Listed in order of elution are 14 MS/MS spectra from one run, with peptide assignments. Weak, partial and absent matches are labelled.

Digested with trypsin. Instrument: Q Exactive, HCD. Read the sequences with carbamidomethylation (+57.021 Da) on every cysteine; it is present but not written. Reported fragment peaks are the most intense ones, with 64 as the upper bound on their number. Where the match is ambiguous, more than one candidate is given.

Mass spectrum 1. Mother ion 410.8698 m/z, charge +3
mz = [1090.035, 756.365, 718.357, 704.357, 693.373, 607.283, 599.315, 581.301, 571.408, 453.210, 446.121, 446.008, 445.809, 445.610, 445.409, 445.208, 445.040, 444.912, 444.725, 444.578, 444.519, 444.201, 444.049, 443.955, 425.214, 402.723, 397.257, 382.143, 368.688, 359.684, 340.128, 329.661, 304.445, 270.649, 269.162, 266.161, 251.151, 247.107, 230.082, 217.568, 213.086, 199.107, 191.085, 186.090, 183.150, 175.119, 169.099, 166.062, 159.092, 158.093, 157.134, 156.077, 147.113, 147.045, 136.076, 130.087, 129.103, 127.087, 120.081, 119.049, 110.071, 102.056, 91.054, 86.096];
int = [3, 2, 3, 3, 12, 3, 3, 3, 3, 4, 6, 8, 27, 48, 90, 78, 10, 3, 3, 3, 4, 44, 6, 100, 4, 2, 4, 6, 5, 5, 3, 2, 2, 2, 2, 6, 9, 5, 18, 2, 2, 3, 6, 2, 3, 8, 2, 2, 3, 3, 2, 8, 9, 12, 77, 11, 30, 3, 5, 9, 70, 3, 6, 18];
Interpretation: YM[+15.9949]ALHSDLHK [medium, 70%]
Precursor neutral mass: 1229.588 Da
Identified fragments: 147.11 = y1 +K, 397.26 = y3 +LH, 599.32 = y5 +SD, 368.69 = y6(2+) +H, 382.14 = b3 +YM[+15.9949]A, 129.10 = y1-H2O, 130.09 = y1-NH3, 266.16 = y2-H2O, 581.30 = y5-H2O, 718.36 = y6-H2O, 359.68 = y6-H2O(2+), 247.11 = b2-CH4SO, 340.13 = internal HSD, 453.21 = internal LHSD, 86.10 = imm L/I, 110.07 = imm H, 136.08 = imm Y

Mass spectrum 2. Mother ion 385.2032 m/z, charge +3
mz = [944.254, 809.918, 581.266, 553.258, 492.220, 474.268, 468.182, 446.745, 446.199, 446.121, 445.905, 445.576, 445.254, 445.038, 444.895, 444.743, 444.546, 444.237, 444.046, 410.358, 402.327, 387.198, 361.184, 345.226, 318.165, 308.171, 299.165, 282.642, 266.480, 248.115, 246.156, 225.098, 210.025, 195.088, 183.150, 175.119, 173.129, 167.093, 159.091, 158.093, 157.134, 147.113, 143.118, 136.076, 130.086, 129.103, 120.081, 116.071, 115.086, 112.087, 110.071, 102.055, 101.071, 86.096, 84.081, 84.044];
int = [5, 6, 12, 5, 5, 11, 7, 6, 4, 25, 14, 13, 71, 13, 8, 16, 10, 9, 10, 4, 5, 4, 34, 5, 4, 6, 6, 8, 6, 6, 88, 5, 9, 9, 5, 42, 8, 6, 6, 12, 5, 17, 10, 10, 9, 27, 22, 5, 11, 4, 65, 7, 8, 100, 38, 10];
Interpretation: LGHSDAVIDAR [fairly high, 90%]
Mods: none
Chemical formula: C48H80N16O17
Theoretical neutral mass: 1152.5887 Da
Intensity explained: 47%
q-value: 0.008
Precursor neutral mass: 1152.588 Da
Residues whose order the peaks leave open: L1-H3, S4-A6
Identified fragments: 175.12 = y1 +R, 246.16 = y2 +A, 361.18 = y3 +D, 474.27 = y4 +I, 308.17 = b3 +LGH, 581.27 = b6 +SDA, 158.09 = y1-NH3, 492.22 = b5-H2O, 143.12 = a2, 167.09 = internal GH-CO, 195.09 = internal GH, 225.10 = internal HS, 86.10 = imm L/I, 110.07 = imm H, 112.09 = imm R-NH3

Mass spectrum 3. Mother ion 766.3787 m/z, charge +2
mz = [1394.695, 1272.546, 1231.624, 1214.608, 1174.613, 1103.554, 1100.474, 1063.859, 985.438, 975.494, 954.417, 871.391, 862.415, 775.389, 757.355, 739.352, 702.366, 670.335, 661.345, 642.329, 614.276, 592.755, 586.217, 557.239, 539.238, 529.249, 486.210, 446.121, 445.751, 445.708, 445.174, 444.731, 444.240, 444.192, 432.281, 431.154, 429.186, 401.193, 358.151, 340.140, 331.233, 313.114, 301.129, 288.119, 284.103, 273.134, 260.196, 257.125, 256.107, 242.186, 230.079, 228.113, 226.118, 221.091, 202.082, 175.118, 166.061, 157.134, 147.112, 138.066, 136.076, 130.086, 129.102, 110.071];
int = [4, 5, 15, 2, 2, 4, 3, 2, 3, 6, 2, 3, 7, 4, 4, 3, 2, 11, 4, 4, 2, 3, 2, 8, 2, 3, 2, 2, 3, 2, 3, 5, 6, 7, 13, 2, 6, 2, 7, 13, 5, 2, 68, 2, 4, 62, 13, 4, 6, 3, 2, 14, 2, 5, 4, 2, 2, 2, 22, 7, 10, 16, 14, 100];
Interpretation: HYQKQADGLCRR [low, 55%]
Precursor neutral mass: 1530.743 Da
Identified fragments: 175.12 = y1 +R, 661.35 = y5, 975.49 = y8 +QAD, 1103.55 = y9 +K, 1231.62 = y10 +Q, 1394.70 = y11 +Y, 301.13 = b2 +HY, 429.19 = b3 +Q, 871.39 = b7, 1214.61 = y10-NH3, 739.35 = b6-NH3, 592.76 = b10-NH3(2+), 273.13 = a2, 401.19 = a3, 110.07 = imm H, 136.08 = imm Y

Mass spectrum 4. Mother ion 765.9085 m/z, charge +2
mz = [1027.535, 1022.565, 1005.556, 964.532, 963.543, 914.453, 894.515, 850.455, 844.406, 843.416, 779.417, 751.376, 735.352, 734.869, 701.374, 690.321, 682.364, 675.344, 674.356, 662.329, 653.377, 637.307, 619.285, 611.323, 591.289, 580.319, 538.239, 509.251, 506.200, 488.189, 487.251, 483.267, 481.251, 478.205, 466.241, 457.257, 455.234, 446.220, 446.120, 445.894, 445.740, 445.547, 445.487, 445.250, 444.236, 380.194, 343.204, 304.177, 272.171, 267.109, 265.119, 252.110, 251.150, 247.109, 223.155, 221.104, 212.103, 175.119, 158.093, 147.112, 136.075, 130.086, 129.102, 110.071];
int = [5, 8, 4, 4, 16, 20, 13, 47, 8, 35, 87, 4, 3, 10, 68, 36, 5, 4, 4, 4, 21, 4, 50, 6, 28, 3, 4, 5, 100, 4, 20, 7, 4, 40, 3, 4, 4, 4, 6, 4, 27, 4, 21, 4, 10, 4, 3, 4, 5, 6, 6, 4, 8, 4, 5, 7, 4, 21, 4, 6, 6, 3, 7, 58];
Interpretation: unassigned
Precursor neutral mass: 1529.802 Da

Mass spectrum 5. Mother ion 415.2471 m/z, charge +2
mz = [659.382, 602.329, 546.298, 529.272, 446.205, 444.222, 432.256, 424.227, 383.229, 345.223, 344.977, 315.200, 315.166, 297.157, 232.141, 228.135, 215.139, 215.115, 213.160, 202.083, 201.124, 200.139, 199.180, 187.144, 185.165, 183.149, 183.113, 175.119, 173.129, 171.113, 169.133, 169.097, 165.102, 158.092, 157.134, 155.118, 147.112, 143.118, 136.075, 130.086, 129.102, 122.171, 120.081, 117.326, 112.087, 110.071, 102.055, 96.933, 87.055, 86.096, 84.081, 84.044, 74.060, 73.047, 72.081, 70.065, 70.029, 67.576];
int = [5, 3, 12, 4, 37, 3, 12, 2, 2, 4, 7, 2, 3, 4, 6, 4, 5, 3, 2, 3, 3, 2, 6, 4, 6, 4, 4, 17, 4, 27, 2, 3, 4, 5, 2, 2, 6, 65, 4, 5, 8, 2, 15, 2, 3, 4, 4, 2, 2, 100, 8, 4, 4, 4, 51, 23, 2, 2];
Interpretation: AVLNSIGR [fairly high, 90%]
Mods: none
Chemical formula: C35H64N12O11
Theoretical neutral mass: 828.4818 Da
Intensity explained: 65%
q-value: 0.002
Precursor neutral mass: 828.480 Da
Residues whose order the peaks leave open: A1-V2
Identified fragments: 175.12 = y1 +R, 232.14 = y2 +G, 345.22 = y3 +I, 432.26 = y4 +S, 546.30 = y5 +N, 659.38 = y6 +L, 171.11 = b2 +AV, 158.09 = y1-NH3, 215.12 = y2-NH3, 529.27 = y5-NH3, 143.12 = a2, 173.13 = internal SI-CO, 183.11 = internal SI-H2O, 185.17 = internal VL-CO, 200.14 = internal LN-CO, 201.12 = internal SI, 202.08 = internal NS, 213.16 = internal VL, 228.14 = internal LN, 297.16 = internal LNS-H2O, 315.17 = internal LNS, 72.08 = imm V, 86.10 = imm L/I, 87.06 = imm N, 112.09 = imm R-NH3

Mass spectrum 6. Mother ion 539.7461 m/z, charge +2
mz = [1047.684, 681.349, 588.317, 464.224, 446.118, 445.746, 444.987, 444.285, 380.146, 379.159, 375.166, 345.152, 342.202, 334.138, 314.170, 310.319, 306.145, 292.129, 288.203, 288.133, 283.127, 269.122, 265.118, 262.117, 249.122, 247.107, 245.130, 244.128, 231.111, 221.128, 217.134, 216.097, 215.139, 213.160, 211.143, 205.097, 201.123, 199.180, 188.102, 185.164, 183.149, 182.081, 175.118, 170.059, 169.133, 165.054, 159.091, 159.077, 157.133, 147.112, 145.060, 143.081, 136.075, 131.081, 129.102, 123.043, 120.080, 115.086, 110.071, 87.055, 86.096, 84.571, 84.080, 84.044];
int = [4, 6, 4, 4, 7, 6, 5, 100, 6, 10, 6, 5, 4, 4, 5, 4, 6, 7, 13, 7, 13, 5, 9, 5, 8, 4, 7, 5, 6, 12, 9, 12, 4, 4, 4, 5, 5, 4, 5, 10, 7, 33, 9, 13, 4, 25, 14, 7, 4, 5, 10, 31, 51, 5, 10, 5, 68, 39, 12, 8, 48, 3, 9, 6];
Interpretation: no reliable match
Precursor neutral mass: 1077.478 Da

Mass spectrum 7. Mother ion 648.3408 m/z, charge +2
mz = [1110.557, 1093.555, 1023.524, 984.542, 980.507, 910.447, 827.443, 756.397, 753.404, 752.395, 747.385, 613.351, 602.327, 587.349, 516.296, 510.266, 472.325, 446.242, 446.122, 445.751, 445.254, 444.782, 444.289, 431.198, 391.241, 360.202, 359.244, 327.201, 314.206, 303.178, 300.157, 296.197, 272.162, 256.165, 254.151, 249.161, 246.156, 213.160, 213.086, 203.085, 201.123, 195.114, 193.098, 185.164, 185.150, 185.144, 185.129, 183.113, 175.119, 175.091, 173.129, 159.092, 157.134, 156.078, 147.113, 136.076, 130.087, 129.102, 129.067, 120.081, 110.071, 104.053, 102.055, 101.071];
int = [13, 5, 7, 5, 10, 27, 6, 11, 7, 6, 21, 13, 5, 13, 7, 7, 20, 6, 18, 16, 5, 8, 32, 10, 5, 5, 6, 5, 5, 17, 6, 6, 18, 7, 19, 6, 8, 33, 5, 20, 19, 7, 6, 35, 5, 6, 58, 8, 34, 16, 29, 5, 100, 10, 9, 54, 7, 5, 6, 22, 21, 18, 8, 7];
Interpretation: AISLYCDLIAR isolated at M+1 [fairly high, 90%]
Mods: only the fixed ones
Chemical formula: C57H95N15O17S
Theoretical neutral mass: 1293.6751 Da
Intensity explained: 50%
Precursor neutral mass: 1294.667 Da (M+1 peak)
Residues whose order the peaks leave open: A1-I2
Identified fragments: 175.12 = y1 +R, 246.16 = y2 +A, 359.24 = y3 +I, 472.33 = y4 +L, 587.35 = y5 +D, 747.39 = y6 +C, 910.45 = y7 +Y, 1023.52 = y8 +L, 1110.56 = y9 +S, 185.13 = b2 +AI, 272.16 = b3 +S, 1093.56 = y9-NH3, 254.15 = b3-H2O, 157.13 = a2, 173.13 = internal IS-CO, 183.11 = internal IS-H2O, 201.12 = internal IS, 296.20 = internal ISL-H2O, 314.21 = internal ISL, 136.08 = imm Y

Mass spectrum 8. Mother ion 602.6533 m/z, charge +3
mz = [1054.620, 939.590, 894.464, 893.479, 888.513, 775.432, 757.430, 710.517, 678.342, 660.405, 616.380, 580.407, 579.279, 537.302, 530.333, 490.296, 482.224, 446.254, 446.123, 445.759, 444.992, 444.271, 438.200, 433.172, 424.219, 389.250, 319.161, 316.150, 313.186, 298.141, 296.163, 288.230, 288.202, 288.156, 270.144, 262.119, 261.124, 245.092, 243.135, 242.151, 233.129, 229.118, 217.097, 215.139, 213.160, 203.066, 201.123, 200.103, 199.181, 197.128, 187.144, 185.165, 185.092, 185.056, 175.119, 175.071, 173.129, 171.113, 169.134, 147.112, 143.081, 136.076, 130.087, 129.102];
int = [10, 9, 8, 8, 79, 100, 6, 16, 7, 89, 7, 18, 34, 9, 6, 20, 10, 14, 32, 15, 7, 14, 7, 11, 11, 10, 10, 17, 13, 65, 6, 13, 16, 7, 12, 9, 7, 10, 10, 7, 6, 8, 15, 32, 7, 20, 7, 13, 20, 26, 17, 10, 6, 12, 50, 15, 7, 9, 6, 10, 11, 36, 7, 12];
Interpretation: none found
Precursor neutral mass: 1804.938 Da

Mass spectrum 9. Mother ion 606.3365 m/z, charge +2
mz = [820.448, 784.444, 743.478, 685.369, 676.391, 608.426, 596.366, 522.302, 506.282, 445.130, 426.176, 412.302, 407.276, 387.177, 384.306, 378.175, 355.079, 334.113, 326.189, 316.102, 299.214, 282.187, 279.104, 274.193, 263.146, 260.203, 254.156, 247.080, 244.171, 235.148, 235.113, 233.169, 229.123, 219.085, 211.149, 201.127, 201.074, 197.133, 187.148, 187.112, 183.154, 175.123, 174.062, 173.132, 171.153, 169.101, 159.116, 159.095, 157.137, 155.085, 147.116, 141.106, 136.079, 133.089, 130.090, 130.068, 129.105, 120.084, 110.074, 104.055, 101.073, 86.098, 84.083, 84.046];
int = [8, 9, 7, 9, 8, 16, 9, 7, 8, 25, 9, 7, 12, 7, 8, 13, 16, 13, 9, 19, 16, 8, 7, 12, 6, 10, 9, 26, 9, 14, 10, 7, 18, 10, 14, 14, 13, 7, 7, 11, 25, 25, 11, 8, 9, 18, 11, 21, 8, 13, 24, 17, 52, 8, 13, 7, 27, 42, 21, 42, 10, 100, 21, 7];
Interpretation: unidentified
Precursor neutral mass: 1210.658 Da

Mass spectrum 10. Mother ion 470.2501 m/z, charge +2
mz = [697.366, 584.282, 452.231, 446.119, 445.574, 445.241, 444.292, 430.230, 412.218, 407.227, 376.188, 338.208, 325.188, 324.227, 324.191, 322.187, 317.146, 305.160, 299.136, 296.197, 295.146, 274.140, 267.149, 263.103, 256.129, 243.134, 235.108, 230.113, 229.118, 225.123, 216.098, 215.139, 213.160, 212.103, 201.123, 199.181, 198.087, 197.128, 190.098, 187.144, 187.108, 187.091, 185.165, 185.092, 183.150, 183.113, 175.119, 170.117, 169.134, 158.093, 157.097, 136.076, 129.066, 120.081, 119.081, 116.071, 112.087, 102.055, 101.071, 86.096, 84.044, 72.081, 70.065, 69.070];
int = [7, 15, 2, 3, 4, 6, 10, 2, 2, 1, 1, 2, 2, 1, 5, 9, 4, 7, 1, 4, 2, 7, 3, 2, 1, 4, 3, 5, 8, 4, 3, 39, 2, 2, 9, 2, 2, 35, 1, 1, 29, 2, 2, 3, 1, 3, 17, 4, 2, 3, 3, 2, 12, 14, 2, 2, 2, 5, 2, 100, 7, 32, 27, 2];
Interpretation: EILDFFR [low, 50%]
Precursor neutral mass: 938.486 Da
Identified fragments: 175.12 = y1 +R, 322.19 = y2 +F, 584.28 = y4 +DF, 697.37 = y5 +L, 243.13 = b2 +EI, 158.09 = y1-NH3, 305.16 = y2-NH3, 452.23 = y3-NH3, 225.12 = b2-H2O, 338.21 = b3-H2O, 102.06 = a1, 215.14 = a2, 201.12 = internal LD-CO, 229.12 = internal LD, 235.11 = internal DF-CO, 263.10 = internal DF, 267.15 = internal FF-CO, 295.15 = internal FF, 376.19 = internal LDF, 84.04 = imm E-H2O, 86.10 = imm L/I, 112.09 = imm R-NH3, 120.08 = imm F

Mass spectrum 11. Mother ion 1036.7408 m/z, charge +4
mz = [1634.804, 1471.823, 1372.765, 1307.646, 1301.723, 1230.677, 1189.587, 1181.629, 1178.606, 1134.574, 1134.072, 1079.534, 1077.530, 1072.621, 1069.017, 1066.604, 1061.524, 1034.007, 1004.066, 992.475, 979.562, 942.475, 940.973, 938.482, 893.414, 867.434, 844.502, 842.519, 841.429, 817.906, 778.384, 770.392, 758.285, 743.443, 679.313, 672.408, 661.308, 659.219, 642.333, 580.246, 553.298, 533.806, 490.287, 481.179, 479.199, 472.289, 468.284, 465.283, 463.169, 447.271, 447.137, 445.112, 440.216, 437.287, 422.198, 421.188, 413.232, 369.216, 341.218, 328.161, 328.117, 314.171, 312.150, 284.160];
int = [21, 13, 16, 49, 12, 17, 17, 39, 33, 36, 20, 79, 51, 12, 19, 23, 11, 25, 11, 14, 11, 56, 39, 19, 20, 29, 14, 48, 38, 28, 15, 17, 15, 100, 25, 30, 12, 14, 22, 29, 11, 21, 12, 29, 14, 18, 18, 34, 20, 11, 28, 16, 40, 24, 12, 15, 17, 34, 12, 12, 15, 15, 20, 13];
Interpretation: unassigned
Precursor neutral mass: 4142.934 Da

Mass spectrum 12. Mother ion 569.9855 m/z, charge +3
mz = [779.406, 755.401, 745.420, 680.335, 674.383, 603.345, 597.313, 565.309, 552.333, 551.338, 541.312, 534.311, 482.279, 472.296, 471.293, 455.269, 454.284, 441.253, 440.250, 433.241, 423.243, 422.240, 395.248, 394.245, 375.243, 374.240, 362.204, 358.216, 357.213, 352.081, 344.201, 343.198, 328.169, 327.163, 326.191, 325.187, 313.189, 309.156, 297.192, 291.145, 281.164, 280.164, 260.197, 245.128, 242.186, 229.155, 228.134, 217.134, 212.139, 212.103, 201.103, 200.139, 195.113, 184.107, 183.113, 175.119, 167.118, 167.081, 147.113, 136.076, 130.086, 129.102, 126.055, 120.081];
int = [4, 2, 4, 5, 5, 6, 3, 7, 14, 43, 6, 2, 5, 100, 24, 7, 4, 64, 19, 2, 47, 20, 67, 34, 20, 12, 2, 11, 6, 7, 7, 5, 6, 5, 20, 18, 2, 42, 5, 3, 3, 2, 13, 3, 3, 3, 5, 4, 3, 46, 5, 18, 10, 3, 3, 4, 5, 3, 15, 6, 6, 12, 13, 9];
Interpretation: YAGIVAAALVVDGGIYR [low, 45%]
Precursor neutral mass: 1706.935 Da
Identified fragments: 175.12 = y1 +R, 565.31 = y5, 680.34 = y6 +D, 779.41 = y7 +V, 136.08 = imm Y

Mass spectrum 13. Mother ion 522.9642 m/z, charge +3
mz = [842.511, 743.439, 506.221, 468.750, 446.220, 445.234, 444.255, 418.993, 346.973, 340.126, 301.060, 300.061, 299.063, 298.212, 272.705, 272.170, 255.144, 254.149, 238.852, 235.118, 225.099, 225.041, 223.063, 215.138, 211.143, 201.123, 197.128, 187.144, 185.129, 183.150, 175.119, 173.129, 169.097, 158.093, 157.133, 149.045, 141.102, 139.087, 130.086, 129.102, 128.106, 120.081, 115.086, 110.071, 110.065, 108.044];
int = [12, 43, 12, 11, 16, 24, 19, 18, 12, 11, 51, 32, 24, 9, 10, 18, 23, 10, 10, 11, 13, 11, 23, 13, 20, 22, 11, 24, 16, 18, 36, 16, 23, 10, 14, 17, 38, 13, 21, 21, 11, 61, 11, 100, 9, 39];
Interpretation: no confident match
Precursor neutral mass: 1565.871 Da

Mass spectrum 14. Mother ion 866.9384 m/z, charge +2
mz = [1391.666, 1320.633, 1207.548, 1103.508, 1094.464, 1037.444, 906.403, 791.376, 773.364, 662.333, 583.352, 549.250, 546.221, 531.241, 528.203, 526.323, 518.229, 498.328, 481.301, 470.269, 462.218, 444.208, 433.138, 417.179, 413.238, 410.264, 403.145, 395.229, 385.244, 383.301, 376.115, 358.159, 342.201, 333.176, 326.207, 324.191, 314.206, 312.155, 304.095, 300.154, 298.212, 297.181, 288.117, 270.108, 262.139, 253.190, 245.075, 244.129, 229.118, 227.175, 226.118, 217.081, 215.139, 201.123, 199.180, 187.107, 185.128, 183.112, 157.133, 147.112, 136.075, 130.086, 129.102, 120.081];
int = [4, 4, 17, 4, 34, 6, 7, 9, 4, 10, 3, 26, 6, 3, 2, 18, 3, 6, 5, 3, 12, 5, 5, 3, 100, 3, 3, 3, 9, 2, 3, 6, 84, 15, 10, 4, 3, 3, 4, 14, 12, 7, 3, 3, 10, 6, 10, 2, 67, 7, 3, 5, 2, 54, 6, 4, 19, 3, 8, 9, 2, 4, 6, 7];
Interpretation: unknown
Precursor neutral mass: 1731.862 Da